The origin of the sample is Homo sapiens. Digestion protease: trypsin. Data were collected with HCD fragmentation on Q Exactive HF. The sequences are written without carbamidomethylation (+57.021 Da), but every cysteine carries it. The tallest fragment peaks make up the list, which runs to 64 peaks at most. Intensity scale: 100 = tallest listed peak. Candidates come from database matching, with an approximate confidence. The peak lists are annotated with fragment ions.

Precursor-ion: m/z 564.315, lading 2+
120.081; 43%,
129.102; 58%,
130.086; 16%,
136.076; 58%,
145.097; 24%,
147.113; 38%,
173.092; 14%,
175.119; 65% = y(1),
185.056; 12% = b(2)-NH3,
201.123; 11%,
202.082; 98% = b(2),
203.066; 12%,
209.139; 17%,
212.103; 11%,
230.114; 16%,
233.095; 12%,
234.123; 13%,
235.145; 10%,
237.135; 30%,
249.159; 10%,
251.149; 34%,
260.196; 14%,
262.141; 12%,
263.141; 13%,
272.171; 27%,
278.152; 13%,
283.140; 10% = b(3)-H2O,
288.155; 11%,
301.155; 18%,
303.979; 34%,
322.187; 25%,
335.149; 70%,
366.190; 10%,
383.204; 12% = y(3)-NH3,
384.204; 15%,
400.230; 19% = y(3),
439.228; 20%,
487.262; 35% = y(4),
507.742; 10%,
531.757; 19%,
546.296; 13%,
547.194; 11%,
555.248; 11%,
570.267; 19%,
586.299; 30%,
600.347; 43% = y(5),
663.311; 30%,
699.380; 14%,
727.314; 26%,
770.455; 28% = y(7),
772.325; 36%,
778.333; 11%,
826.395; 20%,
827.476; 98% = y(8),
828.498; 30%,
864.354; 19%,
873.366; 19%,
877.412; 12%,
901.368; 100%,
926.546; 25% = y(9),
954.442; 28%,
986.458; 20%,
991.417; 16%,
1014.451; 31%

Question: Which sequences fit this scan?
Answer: SNVGGLLSPQR (firm, 99%)

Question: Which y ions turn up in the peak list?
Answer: y1, y3, y4, y5, y7, y8 and y9.

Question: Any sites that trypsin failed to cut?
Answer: Missed cleavages: none.